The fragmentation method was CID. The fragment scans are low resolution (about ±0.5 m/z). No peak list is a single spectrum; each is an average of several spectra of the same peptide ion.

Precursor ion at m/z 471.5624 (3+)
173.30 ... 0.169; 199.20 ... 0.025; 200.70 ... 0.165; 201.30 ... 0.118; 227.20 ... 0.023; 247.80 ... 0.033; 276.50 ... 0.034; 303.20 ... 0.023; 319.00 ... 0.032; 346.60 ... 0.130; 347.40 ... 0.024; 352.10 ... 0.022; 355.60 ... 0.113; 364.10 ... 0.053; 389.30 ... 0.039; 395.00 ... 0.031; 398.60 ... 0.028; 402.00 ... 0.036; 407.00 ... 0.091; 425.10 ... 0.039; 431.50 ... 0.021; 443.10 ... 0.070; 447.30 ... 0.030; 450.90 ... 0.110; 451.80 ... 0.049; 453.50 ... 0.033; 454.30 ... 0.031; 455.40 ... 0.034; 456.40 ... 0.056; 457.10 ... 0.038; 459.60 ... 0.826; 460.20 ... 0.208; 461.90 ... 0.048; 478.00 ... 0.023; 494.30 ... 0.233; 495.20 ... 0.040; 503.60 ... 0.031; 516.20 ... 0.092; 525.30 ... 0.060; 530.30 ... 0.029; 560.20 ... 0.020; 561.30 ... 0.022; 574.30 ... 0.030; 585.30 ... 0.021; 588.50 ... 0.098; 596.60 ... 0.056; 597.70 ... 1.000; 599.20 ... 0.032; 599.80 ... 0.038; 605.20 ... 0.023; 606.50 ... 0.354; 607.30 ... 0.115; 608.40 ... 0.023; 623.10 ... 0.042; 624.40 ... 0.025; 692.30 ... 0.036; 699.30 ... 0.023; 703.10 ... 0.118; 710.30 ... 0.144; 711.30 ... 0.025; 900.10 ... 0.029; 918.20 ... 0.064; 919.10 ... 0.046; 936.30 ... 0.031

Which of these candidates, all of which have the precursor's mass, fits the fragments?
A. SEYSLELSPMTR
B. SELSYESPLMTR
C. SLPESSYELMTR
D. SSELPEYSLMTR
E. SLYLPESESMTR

E

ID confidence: 0.99
Explained peaks: y6-H2O(2+) = 346.60; y6(2+) = 355.60; b3 = 364.10; y3 = 407.00; y4 = 494.30; y4 13C = 495.20; y9-H2O(2+) = 516.20; y9(2+) = 525.30; b5 = 574.30; y10-H2O(2+) = 597.70; y5-H2O = 605.20; y10(2+) = 606.50; y5 = 623.10; b6 = 703.10; y6 = 710.30; y6 13C = 711.30; y8 = 936.30